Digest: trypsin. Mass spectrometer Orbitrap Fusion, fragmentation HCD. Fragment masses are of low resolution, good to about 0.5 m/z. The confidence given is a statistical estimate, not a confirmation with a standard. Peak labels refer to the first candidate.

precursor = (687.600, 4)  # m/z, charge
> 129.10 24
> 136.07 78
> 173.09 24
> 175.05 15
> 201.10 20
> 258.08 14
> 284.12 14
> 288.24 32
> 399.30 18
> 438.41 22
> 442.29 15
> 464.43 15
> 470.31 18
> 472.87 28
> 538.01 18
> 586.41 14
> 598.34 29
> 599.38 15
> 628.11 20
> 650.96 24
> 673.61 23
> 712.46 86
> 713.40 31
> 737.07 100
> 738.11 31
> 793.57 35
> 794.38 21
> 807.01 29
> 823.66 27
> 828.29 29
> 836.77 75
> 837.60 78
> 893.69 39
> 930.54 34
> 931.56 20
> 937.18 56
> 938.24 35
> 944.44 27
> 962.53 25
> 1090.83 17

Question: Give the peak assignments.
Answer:
- 129.10: a1+
- 136.07: immonium Y
- 175.05: y1+
- 288.24: y2+
- 399.30: b3+
- 438.41: b7++
- 442.29: a4+
- 470.31: b4+
- 586.41: y10++
- 598.34: b5+
- 650.96: y11++
- 712.46: b6+
- 713.40: b6+ isotope
- 737.07: y13++
- 793.57: y14++
- 836.77: y15++
- 893.69: y16++
- 930.54: y8+
- 931.56: y8+ isotope
- 937.18: y17++
- 962.53: b8+

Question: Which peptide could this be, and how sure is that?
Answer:
1. RLEAQNYSLSLTAEQLSHSMAELR [confident]

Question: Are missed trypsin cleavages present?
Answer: Yes, 1: after R1.

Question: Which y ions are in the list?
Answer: y1, y2, y8, y10, y11, y13, y14, y15, y16 and y17.

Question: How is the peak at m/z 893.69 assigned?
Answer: m/z: 893.69 | Ion: y16++ | Description: the last 16 residues (LSLTAEQLSHSMAELR), charge 2+

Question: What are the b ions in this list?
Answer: b3, b4, b5, b6, b7 and b8.